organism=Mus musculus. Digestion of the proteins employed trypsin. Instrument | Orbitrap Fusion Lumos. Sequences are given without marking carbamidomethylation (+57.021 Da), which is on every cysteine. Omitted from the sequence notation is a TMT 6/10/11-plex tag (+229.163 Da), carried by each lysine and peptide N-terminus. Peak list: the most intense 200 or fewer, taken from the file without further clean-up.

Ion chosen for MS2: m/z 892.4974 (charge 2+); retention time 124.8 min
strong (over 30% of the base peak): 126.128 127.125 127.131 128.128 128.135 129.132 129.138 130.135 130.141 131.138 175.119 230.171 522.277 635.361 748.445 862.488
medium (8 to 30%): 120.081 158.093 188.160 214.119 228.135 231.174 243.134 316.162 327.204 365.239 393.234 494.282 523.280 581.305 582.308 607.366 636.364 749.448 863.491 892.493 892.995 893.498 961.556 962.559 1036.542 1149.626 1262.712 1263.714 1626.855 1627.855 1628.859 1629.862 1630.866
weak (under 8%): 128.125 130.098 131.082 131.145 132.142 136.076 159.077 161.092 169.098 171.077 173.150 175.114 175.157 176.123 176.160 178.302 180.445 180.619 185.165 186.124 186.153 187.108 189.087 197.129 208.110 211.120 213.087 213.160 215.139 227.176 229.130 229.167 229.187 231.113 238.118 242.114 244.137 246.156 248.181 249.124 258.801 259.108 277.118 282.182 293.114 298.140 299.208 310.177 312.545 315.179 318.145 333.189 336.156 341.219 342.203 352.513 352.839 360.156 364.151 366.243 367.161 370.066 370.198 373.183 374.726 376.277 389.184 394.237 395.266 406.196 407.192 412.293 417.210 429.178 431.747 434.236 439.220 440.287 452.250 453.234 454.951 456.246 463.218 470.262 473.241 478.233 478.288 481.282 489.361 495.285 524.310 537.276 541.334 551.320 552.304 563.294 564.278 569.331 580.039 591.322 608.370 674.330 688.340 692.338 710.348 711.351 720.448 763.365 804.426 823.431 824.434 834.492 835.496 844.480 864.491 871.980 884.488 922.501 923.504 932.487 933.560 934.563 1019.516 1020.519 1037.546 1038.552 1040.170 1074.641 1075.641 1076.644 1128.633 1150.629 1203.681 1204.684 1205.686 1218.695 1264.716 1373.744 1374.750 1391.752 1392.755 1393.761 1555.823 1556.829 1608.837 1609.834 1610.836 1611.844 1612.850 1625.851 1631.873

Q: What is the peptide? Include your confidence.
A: YELLNVLEFTSAR, high, 99%

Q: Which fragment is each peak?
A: imm F (120.081), reporter ion (126.128), reporter ion (127.125), reporter ion (127.131), reporter ion (128.125), reporter ion (128.128), reporter ion (128.135), reporter ion (129.132), reporter ion (129.138), reporter ion (130.135), reporter ion (130.141), internal SA-CO (131.082), reporter ion (131.138), reporter ion (131.145), reporter ion isotope (132.142), imm Y (136.076), y1-NH3 (158.093), internal SA (159.077), internal TS-CO (161.092), internal TS-H2O (171.077), y1 (175.119), y1 isotope (176.123), internal VL-CO (185.165), internal NV-CO (186.124), internal TS (189.087), internal VL (213.160), internal NV (214.119), internal EL-CO (215.139), internal LL (227.176), internal LN (228.135), y2-NH3 (229.130), whole tag (230.171), internal FT-H2O (231.113), whole tag isotope (231.174), internal EL (243.134), internal EL isotope (244.137), y2 (246.156), internal FT (249.124), internal EF-H2O (259.108), internal EF (277.118), y3-H2O (315.179), y3-NH3 (316.162), internal FTS-H2O (318.145), internal LNV (327.204), y3 (333.189), internal FTS (336.156), internal LLN (341.219), internal VLE (342.203), a1 (365.239), a1 isotope (366.243), b1 (393.234), b1 isotope (394.237), internal FTSA (407.192), y4-NH3 (417.210), y4 (434.236), internal LLNV (440.287), internal NVLE (456.246), internal ELLN (470.262), a2 (494.282), a2 isotope (495.285), b2 (522.277), b2 isotope (523.280), y5-H2O (563.294), y5-NH3 (564.278), y5 (581.305), y5 isotope (582.308), a3 (607.366), a3 isotope (608.370), b3 (635.361), b3 isotope (636.364), y6-H2O (692.338), y6 (710.348), y6 isotope (711.351), a4 (720.448), b4 (748.445), b4 isotope (749.448), y7 (823.431), y7 isotope (824.434), a5 (834.492), a5 isotope (835.496), b5-H2O (844.480), b5 (862.488), b5 isotope (863.491), b5 2nd isotope (864.491), p++ (892.493), p++ isotope (892.995), p++ 2nd isotope (893.498), y8 (922.501), y8 isotope (923.504), a6 (933.560), a6 isotope (934.563), b6 (961.556), b6 isotope (962.559), y9-NH3 (1019.516), y9-NH3 isotope (1020.519), y9 (1036.542), y9 isotope (1037.546), y9 2nd isotope (1038.552), b7 (1074.641), b7 isotope (1075.641), b7 2nd isotope (1076.644), y10 (1149.626), y10 isotope (1150.629), b8 (1203.681), b8 isotope (1204.684), b8 2nd isotope (1205.686), y11 (1262.712), y11 isotope (1263.714), y11 2nd isotope (1264.716), y12-H2O (1373.744), y12-H2O isotope (1374.750), y12 (1391.752), y12 isotope (1392.755), y12 2nd isotope (1393.761)

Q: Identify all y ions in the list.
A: y1, y2, y3, y4, y5, y6, y7, y8, y9, y10, y11 and y12.